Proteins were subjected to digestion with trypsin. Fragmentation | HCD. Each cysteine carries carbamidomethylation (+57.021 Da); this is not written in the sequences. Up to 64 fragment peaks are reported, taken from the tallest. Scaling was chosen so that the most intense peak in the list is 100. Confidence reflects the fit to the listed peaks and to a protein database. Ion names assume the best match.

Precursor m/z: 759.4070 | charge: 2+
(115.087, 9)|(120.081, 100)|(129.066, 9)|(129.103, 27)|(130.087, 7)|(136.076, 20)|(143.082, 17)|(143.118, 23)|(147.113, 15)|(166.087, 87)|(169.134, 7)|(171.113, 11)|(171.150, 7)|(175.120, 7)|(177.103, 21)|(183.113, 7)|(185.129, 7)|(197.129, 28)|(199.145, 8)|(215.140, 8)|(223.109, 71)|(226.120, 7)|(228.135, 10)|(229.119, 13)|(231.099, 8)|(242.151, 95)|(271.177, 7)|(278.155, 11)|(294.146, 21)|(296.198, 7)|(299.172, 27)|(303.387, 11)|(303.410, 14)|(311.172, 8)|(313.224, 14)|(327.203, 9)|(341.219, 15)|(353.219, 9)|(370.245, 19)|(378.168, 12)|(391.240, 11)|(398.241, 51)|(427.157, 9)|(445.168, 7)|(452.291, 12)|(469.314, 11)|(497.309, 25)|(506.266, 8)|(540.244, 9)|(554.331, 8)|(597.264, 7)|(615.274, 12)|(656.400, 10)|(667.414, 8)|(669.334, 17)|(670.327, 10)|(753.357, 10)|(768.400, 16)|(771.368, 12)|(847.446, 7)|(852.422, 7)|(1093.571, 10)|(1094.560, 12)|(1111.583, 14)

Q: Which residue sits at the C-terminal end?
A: F, that is, phenylalanine.

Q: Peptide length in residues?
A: Peptide length = 16 residues.

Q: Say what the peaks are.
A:
115.087: a2
120.081: immonium F
129.066: int AG
143.082: b2
143.118: int AV-CO
166.087: y1
171.113: int AV
171.150: int VV-CO
185.129: int LA
197.129: int TL-H2O
199.145: int VV
215.140: int TL
223.109: y2
229.119: int ID
242.151: b3
294.146: y3
313.224: a4
327.203: int AVVG
341.219: b4
370.245: a5
398.241: b5
445.168: int DNNT
469.314: a6
497.309: b6
554.331: b7
667.414: b8
1093.571: b12-H2O
1094.560: b12-NH3
1111.583: b12

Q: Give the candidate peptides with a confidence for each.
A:
1. AAVVGVGIDNNTLAGF (confident, 99%)

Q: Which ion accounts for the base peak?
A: The ion immonium F gives the peak at m/z 120.081; it corresponds to the immonium ion of phenylalanine.

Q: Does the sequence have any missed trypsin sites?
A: None.

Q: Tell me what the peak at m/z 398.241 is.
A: The ion observed at m/z 398.241 is b5. It represents the first 5 residues (AAVVG), charge 1+.